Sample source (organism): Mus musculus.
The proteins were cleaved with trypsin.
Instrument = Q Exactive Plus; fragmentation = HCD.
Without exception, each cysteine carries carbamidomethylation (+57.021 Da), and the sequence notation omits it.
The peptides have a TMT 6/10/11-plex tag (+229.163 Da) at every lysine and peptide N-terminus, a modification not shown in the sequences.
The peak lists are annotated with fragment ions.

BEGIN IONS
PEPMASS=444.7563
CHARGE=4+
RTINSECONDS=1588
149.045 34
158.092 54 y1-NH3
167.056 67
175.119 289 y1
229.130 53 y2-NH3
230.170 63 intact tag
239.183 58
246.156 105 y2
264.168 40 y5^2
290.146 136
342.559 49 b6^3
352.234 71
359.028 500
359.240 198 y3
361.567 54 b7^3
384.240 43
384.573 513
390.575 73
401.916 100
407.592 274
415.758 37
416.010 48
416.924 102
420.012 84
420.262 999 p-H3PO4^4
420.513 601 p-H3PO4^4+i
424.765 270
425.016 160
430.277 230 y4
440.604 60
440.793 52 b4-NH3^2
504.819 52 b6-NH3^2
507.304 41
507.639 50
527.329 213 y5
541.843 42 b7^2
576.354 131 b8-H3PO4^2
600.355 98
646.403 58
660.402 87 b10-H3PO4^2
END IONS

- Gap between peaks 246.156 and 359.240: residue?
  The match is leucine or isoleucine (L/I): gap 113.084, residue mass 113.084.

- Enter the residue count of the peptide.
  It contains 13 residues.

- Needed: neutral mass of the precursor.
  Neutral mass = 4 × (m/z − 1.00728) = 1774.996 Da.

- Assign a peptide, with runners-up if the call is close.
  RKPGAGGS[Phospho]PALAR
ID confidence: 0.99

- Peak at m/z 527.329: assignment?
  The m/z 527.329 peak is y5, meaning the last 5 residues (PALAR), charge 1+.

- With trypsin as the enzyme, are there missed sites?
  Yes, 1; the enzyme did not cut after R1.

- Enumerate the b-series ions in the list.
  b6 and b7.